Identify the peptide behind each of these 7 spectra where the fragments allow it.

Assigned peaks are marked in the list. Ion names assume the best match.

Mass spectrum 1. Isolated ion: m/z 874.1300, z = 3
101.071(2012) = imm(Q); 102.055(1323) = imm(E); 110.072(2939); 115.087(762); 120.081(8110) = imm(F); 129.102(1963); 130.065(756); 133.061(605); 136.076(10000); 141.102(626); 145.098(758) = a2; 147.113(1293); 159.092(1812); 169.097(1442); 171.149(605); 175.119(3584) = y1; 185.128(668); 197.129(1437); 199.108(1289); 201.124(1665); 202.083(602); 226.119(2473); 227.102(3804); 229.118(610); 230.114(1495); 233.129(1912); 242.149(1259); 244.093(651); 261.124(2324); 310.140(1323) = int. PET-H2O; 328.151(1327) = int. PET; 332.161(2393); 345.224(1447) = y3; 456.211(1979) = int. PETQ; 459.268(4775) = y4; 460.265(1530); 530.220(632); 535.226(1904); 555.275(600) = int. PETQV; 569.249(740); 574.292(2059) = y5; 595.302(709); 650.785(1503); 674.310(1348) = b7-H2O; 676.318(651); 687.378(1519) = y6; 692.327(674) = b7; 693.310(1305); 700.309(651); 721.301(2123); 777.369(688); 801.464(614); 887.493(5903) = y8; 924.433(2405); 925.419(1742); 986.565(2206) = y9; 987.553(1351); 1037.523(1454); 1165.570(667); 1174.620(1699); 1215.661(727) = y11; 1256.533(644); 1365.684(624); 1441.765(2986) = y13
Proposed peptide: TATFAQ[Deamidated]ALQFVPETQVSLLDNGLR, 0.65; or TATFAQALQFVPETQVSLLDNGLR via the M+1 peak, 0.25

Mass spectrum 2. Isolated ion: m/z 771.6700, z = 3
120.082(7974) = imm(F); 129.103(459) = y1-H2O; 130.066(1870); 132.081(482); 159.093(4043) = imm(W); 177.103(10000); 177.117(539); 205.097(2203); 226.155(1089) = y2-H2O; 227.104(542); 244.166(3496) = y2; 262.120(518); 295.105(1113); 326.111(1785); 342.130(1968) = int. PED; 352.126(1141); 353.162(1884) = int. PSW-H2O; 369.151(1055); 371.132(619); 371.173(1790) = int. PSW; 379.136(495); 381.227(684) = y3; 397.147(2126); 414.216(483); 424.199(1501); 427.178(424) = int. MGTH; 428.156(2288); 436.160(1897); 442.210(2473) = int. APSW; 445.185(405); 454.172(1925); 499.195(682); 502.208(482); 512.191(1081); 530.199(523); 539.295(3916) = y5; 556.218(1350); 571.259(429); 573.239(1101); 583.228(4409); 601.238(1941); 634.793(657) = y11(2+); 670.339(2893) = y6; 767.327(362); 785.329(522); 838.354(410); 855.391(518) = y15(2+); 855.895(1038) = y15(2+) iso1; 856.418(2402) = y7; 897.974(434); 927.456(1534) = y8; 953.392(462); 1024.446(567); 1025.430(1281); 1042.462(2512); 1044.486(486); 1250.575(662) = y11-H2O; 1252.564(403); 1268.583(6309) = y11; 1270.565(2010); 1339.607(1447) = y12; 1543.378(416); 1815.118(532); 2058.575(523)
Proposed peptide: [Acetyl]-FGDGGGAPSWAPEDAWMGTHPK, 0.90
Formula: C104H141N27O32S | Bond coverage: 9 of 21

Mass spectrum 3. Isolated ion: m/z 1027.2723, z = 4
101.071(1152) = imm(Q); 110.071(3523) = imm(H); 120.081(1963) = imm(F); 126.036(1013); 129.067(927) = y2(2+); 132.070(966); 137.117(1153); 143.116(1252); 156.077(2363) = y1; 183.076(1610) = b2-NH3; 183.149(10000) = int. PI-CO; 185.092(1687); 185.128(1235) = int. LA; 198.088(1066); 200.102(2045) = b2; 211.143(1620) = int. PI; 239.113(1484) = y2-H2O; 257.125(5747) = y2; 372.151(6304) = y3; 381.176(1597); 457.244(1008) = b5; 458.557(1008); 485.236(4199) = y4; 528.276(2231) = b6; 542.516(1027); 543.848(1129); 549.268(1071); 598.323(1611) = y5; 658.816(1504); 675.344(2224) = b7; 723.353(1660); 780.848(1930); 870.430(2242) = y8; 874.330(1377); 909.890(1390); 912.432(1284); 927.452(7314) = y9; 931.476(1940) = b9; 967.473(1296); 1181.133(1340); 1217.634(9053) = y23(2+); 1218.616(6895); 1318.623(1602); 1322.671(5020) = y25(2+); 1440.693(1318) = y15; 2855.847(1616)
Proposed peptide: AQSGLAFQQTSNTQPIPILYEHQLGQASGLGGSQLIDTH, 0.90
Formula: C179H281N51O60 | Bond coverage: 15 of 38

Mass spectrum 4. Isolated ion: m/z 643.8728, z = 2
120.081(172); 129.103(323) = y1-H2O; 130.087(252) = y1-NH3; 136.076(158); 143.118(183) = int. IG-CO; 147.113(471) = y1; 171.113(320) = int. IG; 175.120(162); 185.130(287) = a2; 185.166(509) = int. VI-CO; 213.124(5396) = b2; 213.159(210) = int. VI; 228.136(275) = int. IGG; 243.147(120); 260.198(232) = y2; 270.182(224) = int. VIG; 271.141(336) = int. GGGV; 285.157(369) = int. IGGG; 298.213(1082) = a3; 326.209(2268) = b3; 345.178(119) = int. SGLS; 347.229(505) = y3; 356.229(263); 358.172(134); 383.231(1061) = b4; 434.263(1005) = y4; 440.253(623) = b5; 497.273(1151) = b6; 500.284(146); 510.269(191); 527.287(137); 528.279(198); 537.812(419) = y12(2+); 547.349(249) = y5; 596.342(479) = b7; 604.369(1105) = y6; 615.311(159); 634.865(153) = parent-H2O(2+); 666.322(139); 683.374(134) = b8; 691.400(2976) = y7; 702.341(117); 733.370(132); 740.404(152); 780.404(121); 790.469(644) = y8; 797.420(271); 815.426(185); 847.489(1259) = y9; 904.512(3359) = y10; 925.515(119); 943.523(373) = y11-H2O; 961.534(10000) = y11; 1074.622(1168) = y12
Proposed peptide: [Acetyl]-AVIGGGVSGLSSIK, 0.99
Formula: C56H99N15O19 | Bond coverage: 12 of 13

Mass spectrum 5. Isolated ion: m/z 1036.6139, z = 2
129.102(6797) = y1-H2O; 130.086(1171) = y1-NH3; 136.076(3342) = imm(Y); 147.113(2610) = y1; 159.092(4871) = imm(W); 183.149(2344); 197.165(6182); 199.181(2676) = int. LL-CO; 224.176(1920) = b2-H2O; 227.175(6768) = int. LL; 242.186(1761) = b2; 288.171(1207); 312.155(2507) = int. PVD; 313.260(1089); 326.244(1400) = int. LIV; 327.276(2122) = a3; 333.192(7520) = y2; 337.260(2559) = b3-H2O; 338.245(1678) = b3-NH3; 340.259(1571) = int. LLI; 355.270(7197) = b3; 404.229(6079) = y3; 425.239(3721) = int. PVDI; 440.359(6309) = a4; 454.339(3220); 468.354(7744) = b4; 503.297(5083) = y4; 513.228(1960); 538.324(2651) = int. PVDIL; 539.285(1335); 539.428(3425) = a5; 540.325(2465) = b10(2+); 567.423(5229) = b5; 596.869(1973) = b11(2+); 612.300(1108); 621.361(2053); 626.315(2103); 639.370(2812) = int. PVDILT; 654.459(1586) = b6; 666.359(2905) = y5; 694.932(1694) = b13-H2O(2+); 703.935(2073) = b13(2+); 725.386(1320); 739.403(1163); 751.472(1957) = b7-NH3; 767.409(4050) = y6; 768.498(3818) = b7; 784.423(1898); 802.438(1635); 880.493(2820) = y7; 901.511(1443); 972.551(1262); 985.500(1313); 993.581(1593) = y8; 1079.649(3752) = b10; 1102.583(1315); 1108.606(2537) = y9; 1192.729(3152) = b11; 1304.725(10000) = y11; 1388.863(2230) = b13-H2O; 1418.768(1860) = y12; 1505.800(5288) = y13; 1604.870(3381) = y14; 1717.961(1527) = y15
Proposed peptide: KLLIVSNPVDILTYVAWK, 0.80; or KLIIVSNPVDILTYVAWK, 0.15

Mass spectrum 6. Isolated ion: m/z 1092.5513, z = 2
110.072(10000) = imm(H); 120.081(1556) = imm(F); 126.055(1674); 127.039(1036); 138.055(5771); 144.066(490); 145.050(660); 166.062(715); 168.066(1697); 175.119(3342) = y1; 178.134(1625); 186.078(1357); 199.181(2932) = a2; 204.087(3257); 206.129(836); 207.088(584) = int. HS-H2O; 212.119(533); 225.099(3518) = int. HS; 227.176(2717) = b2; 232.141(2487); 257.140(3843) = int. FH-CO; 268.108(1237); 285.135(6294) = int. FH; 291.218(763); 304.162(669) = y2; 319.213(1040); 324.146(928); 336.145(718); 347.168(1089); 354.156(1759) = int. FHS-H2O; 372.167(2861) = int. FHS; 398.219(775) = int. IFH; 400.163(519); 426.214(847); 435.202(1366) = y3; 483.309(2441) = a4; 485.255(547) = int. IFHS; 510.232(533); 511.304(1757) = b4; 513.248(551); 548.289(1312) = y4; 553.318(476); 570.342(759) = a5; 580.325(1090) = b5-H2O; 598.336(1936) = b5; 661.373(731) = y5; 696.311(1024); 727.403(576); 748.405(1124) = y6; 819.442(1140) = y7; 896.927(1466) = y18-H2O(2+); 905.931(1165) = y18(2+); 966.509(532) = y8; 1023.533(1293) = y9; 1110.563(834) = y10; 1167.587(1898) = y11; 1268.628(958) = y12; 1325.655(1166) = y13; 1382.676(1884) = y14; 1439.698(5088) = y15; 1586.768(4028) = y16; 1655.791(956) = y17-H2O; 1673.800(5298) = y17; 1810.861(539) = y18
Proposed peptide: LIFHSFGGGTGSGFASLLMER, 0.99
Formula: C99H150N26O28S | Bond coverage: 19 of 20

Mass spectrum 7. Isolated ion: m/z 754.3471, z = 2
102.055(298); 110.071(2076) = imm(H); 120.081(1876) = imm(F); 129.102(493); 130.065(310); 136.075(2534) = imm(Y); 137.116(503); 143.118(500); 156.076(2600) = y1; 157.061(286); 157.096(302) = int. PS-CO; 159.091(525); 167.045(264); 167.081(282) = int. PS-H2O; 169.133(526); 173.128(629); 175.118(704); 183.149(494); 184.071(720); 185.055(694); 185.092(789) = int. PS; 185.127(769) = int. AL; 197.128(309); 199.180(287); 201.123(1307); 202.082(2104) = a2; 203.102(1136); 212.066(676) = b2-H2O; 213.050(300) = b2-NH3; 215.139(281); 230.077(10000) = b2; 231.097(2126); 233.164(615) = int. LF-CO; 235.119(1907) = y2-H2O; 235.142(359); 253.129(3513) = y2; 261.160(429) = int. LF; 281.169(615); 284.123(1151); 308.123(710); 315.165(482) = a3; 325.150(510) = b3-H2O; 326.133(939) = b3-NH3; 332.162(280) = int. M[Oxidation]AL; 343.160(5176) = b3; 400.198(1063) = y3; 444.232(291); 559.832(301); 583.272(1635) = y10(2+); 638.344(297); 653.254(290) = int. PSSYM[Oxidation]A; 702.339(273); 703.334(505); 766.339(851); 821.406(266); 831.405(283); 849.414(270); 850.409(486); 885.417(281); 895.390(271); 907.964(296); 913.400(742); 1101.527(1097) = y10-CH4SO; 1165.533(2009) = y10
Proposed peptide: NDIPSSYM[Oxidation]ALFPH, 0.90
Formula: C68H98N16O21S | Bond coverage: 5 of 12

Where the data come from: Sample source (organism): Homo sapiens. The technique used to fragment the peptides was HCD.